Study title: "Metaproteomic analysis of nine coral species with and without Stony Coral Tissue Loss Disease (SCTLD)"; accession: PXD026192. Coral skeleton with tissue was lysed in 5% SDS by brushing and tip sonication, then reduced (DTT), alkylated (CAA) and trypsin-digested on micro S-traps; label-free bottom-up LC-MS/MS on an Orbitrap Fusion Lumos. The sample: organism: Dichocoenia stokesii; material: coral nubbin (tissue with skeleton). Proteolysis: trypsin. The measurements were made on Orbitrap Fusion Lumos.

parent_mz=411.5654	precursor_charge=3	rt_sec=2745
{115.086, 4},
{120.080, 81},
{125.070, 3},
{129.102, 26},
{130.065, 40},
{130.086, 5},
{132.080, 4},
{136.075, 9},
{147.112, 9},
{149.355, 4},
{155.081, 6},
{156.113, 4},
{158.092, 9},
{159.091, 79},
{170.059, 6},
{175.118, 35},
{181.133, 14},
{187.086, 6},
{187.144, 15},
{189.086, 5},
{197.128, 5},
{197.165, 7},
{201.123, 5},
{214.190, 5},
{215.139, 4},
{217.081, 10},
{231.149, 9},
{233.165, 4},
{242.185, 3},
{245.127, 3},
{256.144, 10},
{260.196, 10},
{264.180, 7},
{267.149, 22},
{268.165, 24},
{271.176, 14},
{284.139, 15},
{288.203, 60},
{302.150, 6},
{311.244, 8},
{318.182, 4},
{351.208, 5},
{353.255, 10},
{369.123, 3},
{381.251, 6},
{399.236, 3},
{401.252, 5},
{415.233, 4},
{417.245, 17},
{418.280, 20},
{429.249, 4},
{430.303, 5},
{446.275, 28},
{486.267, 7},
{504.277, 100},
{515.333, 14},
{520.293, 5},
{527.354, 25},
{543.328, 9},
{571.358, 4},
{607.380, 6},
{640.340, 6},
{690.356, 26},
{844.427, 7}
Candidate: KIGFPWSEIR, probability 99%
Elemental formula: C59H89N15O14
Calculated monoisotopic mass: 1231.6713 Da
Mass error: +2.5 ppm
Share of listed intensity explained: 62%
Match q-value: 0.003
Cleavage: one end was not made by the enzyme
Order not shown by the fragments: K1-I2, G3-F4
Explained peaks: y(1) 175.118, y(2) 288.203, y(3) 417.245, y(4) 504.277, y(5) 690.356, b(2) 242.185, b(4) 446.275, b(5) 543.328, y(1)-NH3 158.092, y(2)-NH3 271.176, y(3)-H2O 399.236, y(4)-H2O 486.267, b(4)-NH3 429.249, a(2) 214.190, a(4) 418.280, a(5) 515.333, int SE-CO 189.086, int SE 217.081, int FP 245.127, int PW-CO 256.144, int PW 284.139, int GFP 302.150, int IGF 318.182, int IGFP 415.233, immonium F 120.080, immonium W 159.091